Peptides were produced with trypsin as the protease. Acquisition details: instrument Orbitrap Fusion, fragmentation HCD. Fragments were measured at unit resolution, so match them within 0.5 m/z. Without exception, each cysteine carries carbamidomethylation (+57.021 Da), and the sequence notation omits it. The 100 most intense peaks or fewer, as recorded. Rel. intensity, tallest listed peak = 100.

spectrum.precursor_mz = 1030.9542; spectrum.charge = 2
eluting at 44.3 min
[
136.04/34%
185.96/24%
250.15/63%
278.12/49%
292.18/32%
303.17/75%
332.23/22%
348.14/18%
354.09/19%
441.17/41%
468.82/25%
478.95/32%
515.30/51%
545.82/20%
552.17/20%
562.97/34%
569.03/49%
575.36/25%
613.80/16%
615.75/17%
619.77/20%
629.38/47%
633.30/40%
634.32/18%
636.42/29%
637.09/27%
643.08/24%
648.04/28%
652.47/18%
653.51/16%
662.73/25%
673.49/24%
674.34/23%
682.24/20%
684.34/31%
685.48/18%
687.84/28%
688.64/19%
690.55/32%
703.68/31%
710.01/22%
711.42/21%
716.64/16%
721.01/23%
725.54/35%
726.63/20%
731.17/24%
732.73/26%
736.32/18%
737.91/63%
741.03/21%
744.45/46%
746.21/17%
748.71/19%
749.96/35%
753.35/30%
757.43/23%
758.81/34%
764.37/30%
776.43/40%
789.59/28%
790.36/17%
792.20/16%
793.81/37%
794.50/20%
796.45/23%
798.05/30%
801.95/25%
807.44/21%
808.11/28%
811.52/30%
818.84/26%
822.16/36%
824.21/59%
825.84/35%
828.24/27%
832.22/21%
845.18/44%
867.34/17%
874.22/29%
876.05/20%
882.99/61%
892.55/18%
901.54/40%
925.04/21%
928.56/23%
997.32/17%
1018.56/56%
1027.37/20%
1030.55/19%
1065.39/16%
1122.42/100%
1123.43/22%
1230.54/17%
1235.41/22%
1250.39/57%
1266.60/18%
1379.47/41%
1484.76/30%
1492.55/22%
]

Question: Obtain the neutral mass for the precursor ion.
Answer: That works out to 2059.894 Da: (m/z − 1.00728) × 2.

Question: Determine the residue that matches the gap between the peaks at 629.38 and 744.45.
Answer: Measured gap 115.07 versus residue mass 115.03: a match to aspartate (D).

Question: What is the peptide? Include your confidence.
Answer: {"NYYQLEQGGYTDNPDQR": 0.99}

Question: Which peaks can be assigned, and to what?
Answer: 136.04 = immonium Y; 250.15 = a2; 278.12 = b2; 303.17 = y2; 441.17 = b3; 515.30 = y4; 552.17 = b4-NH3; 569.03 = b4; 629.38 = y5; 682.24 = b5; 690.55 = y12++; 744.45 = y6; 811.52 = b6; 828.24 = y7-NH3; 845.18 = y7; 892.55 = y15++; 1065.39 = y9; 1122.42 = y10; 1123.43 = y10 M+1; 1250.39 = y11; 1379.47 = y12; 1492.55 = y13

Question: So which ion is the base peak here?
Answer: m/z 1122.42 is due to y10, that is, the last 10 residues (GGYTDNPDQR), charge 1+.